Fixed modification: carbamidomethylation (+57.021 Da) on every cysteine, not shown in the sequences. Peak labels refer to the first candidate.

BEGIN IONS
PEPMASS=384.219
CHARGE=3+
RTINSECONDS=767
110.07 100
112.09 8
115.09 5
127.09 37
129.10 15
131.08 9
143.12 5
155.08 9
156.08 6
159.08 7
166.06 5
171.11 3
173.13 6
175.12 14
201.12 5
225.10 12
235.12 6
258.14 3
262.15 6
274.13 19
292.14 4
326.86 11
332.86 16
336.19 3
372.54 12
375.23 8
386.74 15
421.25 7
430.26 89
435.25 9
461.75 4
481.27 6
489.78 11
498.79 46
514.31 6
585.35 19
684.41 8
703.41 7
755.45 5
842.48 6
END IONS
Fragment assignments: 175.12 is y1 +R, 262.15 is y2 +S, 375.23 is y3 +I, 386.74 is y7 2+, 430.26 is y8 2+ +S, 498.79 is y9 2+ +H, 332.86 is y9 3+, 155.08 is b2 +GP, 292.14 is b3 +H, 514.31 is y4-NH3, 585.35 is y5-NH3, 684.41 is y6-NH3, 755.45 is y7-NH3, 842.48 is y8-NH3, 421.25 is y8-H2O 2+, 489.78 is y9-H2O 2+, 274.13 is b3-H2O, 127.09 is a2, 131.08 is internal SA-CO, 143.12 is internal AV-CO, 159.08 is internal SA, 171.11 is internal AV, 173.13 is internal IS-CO, 201.12 is internal IS, 225.10 is internal HS, 235.12 is internal PH, 258.14 is internal SAV, 110.07 is imm. H, 112.09 is imm. R-NH3
Best hit: GPHSAVARISR, very high, 99%
Modifications: none
Elemental formula: C48H83N19O14
Share of listed intensity explained: 86%
Backbone bonds with an ion: 6 of 10
Taxon: Homo sapiens

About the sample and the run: Sample source (organism): Homo sapiens. Conditions of this sample: strain: EBV-transformed B-lymphoblastoid cell line; material: cells; medium: RPMI with 10% fetal calf serum; extract: HLA-DQ bound peptides, anti-DQ affinity purification and acid elution; method: nano-LC C18, Q Exactive data-dependent acquisition, positive mode. Acquired with HCD fragmentation.